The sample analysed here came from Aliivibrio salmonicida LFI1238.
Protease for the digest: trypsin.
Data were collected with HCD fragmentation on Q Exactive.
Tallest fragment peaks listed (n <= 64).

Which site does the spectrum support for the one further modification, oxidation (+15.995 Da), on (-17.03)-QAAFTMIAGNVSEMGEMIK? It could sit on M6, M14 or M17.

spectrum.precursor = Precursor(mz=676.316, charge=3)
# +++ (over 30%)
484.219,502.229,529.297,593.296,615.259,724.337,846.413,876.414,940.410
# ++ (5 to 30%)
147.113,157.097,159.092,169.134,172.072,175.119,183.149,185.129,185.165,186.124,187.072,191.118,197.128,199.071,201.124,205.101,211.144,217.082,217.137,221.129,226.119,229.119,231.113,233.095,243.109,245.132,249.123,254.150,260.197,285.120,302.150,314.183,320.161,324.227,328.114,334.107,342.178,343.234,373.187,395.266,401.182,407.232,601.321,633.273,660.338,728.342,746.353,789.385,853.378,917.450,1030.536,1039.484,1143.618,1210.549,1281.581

Modified at M17: (-17.03)-QAAFTMIAGNVSEMGEM(+15.99)IK. The site that agrees with y3 at 407.232 and y5 at 593.296 is M17 and not M14. When tested against y5 at 593.296, y6 at 724.337 and y8 at 940.410, the placement at M17 holds and the placement at M6 does not.

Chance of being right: 99%
Peak annotations:
147.113,y1
226.119,a3
243.109,int AGN
260.197,y2
302.150,int AFT-H2O
320.161,int AFT
334.107,int GEM(+15.99)
342.178,int AGNV
343.234,y3-CH4SO
373.187,a4
401.182,b4
407.232,y3
484.219,b5-H2O
502.229,b5
529.297,y5-CH4SO
593.296,y5
615.259,b6-H2O
633.273,b6
660.338,y6-CH4SO
724.337,y6
728.342,b7-H2O
746.353,b7
789.385,y7-CH4SO
853.378,y7
876.414,y8-CH4SO
940.410,y8
1039.484,y9
1210.549,y11
1281.581,y12